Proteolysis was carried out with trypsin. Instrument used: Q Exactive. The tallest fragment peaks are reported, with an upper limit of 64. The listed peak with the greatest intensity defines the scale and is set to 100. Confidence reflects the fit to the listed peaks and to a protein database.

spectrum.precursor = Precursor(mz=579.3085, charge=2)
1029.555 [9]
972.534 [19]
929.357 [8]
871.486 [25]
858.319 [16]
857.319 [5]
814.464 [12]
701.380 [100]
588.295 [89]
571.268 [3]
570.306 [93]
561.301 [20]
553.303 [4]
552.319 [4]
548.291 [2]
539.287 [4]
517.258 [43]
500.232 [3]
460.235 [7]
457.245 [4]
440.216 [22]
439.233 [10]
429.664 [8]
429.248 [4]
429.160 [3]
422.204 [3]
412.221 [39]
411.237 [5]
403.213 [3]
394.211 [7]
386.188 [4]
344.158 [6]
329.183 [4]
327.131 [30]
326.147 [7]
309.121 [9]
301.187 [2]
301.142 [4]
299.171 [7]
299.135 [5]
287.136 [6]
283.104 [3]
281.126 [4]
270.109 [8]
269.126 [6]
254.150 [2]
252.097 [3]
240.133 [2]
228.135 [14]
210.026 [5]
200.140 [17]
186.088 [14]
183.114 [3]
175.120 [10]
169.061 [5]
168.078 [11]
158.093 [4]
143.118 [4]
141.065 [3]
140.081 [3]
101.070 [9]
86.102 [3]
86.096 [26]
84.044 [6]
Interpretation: QGTGIIAGGPMR (high, 99%)
Modifications: none
Theoretical neutral mass: 1156.6023 Da
Share of listed intensity explained: 75%
Backbone bonds with an ion: 10 of 11
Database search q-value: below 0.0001
Measured neutral mass: 1156.602 Da
Order not fixed by the main ion series: P10-M11
Fragment assignments: 175.120 -> y1; 403.213 -> y3; 460.235 -> y4; 517.258 -> y5; 588.295 -> y6; 701.380 -> y7; 814.464 -> y8; 871.486 -> y9; 972.534 -> y10; 1029.555 -> y11; 186.088 -> b2; 287.136 -> b3; 344.158 -> b4; 457.245 -> b5; 386.188 -> y3-NH3; 500.232 -> y5-NH3; 571.268 -> y6-NH3; 168.078 -> b2-H2O; 169.061 -> b2-NH3; 269.126 -> b3-H2O; 270.109 -> b3-NH3; 326.147 -> b4-H2O; 327.131 -> b4-NH3; 439.233 -> b5-H2O; 440.216 -> b5-NH3; 552.319 -> b6-H2O; 553.303 -> b6-NH3; 101.070 -> a1; 158.093 -> a2; 429.248 -> a5; 570.306 -> prec-H2O^2+; 299.171 -> int. IAGG; 329.183 -> int. GTGI; 84.044 -> Imm-Q-NH3; 86.096 -> Imm-L/I